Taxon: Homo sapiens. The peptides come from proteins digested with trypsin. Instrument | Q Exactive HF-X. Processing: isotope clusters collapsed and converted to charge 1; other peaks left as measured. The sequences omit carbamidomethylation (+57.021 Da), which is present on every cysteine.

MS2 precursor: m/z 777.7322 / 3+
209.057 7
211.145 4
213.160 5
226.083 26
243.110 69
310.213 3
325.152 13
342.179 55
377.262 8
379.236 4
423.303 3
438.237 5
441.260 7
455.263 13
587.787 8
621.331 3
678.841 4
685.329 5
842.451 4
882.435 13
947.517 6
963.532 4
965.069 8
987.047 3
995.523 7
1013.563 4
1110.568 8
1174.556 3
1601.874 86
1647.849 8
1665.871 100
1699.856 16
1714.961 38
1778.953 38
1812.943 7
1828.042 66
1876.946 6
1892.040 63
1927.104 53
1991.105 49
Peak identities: 211.145 IP internal; 213.160 VI internal; 226.083 b2-NH3; 243.110 b2; 310.213 PLV internal; 325.152 b3-NH3; 342.179 b3; 377.262 y3-CH4SO; 438.237 b4-NH3; 441.260 y3; 455.263 b4; 587.787 y9++; 621.331 y5-CH4SO; 678.841 y11-H3PO4++; 685.329 y5; 882.435 y14++; 995.523 y16++; 1110.568 y9-CH4SO; 1174.556 y9; 1665.871 y14-H3PO4; 1699.856 y14-CH4SO; 1778.953 y15-H3PO4; 1812.943 y15-CH4SO; 1876.946 y15; 1892.040 y16-H3PO4; 1991.105 y17-H3PO4
What it could be:
1. NQVIIPLVLS(ph)PDR(+6)DEDLM(ox)R(+6), probability 0.90
PTMs: phosphorylation on S10, a heavy SILAC label on R13, oxidation on M18 and a heavy SILAC label on R19; Elemental formula: C84[13C]12H164N27O35PS; Calculated mass: 2330.1744 Da; Mass error: +0.2 ppm; Matched intensity: 65%; Protein: Mediator of RNA polymerase II transcription subunit 8 (MED8, Q96G25); Neutral mass: 2330.175 Da; Stretches of unproven order: N1-Q2, P6-S10, P11-D14, E15-D16, L17-R19